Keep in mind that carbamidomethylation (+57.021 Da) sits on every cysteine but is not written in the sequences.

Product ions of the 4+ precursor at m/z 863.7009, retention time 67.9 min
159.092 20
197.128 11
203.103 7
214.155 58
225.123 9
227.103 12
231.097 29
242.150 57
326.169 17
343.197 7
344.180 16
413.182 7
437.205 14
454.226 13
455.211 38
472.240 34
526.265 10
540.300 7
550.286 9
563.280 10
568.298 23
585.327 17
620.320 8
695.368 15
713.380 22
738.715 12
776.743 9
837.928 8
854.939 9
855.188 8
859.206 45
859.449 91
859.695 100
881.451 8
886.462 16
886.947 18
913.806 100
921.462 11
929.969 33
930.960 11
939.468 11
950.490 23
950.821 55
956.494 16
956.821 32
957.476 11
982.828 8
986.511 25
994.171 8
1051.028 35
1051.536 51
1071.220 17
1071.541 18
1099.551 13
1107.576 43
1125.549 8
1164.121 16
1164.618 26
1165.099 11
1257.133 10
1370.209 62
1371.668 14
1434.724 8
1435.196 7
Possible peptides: {"QITEIQPEWLLEISPHYFKPENIEELQK": "very high"}
Modifications: none; Elemental formula: C160H243N37O48; Theoretical neutral mass: 3450.7711 Da; Intensity explained: 82%; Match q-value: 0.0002; Protein: Pre-mRNA-splicing factor ATP-dependent RNA helicase-like protein cdc28 (cdc28, Q10752); Location: 1021-1048; Organism: Schizosaccharomyces pombe; Observed mass: 3450.774 Da; Residues whose order the peaks leave open: Q1-I2, H16-K19, P20-K28
Labelled peaks:
159.092 20 Imm-W
197.128 11 ?
203.103 7 int. TE-CO
214.155 58 a2
225.123 9 b2-NH3
227.103 12 int. PE
231.097 29 int. TE
242.150 57 b2
326.169 17 b3-NH3
343.197 7 b3
344.180 16 int. ITE
413.182 7 int. PEW
437.205 14 ?
454.226 13 b4-H2O
455.211 38 b4-NH3
472.240 34 b4
526.265 10 int. PEWL
540.300 7 ?
550.286 9 y9²⁺
563.280 10 ?
568.298 23 b5-NH3
585.327 17 b5
620.320 8 y15³⁺
695.368 15 b6-H2O
713.380 22 b6
738.715 12 y18³⁺
776.743 9 ?
837.928 8 y13²⁺
854.939 9 ?
855.188 8 ?
859.206 45 p-H2O⁴⁺
859.449 91 p-NH3⁴⁺
859.695 100 p-NH3⁴⁺ M+1
881.451 8 y21³⁺
886.462 16 y14²⁺
886.947 18 ?
913.806 100 y22³⁺
921.462 11 b8-H2O
929.969 33 y15²⁺
930.960 11 ?
939.468 11 b8
950.490 23 ?
950.821 55 ?
956.494 16 y23³⁺
956.821 32 y23³⁺ M+1
957.476 11 ?
982.828 8 ?
986.511 25 y16²⁺
994.171 8 y24³⁺
1051.028 35 y17²⁺
1051.536 51 y17²⁺ M+1
1071.220 17 ?
1071.541 18 ?
1099.551 13 y9
1107.576 43 y18²⁺
1125.549 8 b9
1164.121 16 y19²⁺
1164.618 26 y19²⁺ M+1
1165.099 11 ?
1257.133 10 y20²⁺
1370.209 62 y22²⁺
1371.668 14 ?
1434.724 8 ?
1435.196 7 ?

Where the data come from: Organism(s): Schizosaccharomyces pombe. Digested with trypsin. MS2 spectra: HCD, acquired on LTQ Orbitrap Elite.